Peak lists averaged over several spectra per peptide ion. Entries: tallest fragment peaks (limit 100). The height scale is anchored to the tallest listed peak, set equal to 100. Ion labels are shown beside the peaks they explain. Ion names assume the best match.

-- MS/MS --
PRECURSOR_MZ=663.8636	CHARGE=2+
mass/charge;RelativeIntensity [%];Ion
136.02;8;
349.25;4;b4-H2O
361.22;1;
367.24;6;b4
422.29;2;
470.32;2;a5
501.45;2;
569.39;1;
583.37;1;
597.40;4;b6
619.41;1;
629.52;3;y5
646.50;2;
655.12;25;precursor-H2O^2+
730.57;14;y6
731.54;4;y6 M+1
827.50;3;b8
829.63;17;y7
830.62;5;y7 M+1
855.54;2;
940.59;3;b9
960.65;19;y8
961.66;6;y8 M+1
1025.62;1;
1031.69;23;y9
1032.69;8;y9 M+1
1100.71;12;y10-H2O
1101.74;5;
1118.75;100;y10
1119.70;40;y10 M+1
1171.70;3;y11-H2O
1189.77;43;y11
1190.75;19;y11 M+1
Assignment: HASAMVTELIVR
Probability: 0.99
Alternative assignments: n/a
PTMs: none
Calculated mass: 1325.7126 Da
Matched intensity: 93%
Bonds covered: 9 of 11
Order taken from the database: I10-R12

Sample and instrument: The sample was prepared from Zea mays. For these spectra the fragmentation method was HCD. Expect fragment mass errors of up to 0.5 m/z.